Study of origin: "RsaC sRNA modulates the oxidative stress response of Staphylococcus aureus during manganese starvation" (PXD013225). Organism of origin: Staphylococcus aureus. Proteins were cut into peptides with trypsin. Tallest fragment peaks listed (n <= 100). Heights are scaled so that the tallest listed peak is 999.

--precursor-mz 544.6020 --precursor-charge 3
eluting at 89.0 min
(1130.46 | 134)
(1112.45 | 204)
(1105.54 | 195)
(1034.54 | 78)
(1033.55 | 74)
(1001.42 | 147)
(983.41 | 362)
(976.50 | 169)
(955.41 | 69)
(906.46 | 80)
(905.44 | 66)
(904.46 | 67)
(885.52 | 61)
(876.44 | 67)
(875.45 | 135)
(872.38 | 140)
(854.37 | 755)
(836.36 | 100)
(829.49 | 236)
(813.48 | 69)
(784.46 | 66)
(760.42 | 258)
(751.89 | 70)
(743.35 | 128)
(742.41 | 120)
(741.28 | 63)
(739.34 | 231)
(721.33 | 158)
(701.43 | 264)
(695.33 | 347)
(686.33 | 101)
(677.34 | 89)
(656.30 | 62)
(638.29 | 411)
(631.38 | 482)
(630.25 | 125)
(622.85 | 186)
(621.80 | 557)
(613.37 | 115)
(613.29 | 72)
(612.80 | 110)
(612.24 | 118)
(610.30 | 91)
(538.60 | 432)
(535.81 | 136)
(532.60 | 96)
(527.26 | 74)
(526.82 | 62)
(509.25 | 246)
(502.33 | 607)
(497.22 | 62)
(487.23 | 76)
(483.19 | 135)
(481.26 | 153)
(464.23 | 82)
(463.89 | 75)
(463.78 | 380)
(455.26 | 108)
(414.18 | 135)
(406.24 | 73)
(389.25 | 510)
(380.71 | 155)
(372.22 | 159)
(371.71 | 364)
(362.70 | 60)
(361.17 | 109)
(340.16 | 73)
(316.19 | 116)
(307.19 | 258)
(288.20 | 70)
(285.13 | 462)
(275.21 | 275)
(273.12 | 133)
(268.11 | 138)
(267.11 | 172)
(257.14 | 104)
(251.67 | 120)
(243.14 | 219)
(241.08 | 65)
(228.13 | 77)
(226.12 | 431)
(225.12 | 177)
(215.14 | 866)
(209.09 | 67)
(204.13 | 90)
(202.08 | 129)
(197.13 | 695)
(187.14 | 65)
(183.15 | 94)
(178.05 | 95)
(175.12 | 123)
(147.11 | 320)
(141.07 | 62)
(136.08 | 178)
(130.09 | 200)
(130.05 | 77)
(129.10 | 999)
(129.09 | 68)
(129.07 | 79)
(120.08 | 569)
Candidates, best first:
1. ELFHETDEEINKK [99%]
PTMs: none; Chemical formula: C71H110N18O26; Mass error: +0.2 ppm; Precursor neutral mass: 1630.784 Da; Residues the ladder does not order: none
Fragment assignments:
  129.10 y1-H2O
  215.14 a2
  854.37 b7-H2O
  502.33 y4
  120.08 imm. F
  621.80 y10++
  389.25 y3
  631.38 y5
  285.13 internal-FH
  538.60 parent-H2O+++
  638.29 b5-H2O
  371.71 y6-H2O++
  983.41 b8-H2O
  695.33 y11++
  147.11 y1
  275.21 y2
  307.19 y5-H2O++
  760.42 y6
  509.25 b4-H2O
  739.34 b6-H2O
  243.14 internal-NK
  1112.45 b9-H2O
  130.09 y1-NH3
  1105.54 y9
  225.12 b2-H2O
  267.11 internal-HE
  976.50 y8
  372.22 y3-NH3
  380.71 y6++
  1001.42 b8
  872.38 b7
  875.45 y7
  414.18 internal-FHE
  1130.46 b9
  743.35 b12++
  742.41 y6-H2O
  251.67 y4++
  316.19 y5++
  613.37 y5-H2O
  612.80 y10-H2O++
  257.14 internal-FH-CO
  686.33 y11-H2O++
  464.23 y11+++ isotope
  228.13 internal-IN
  463.89 y11+++
  527.26 b4
  613.29 y10-NH3++
  751.89 y12++
  656.30 b5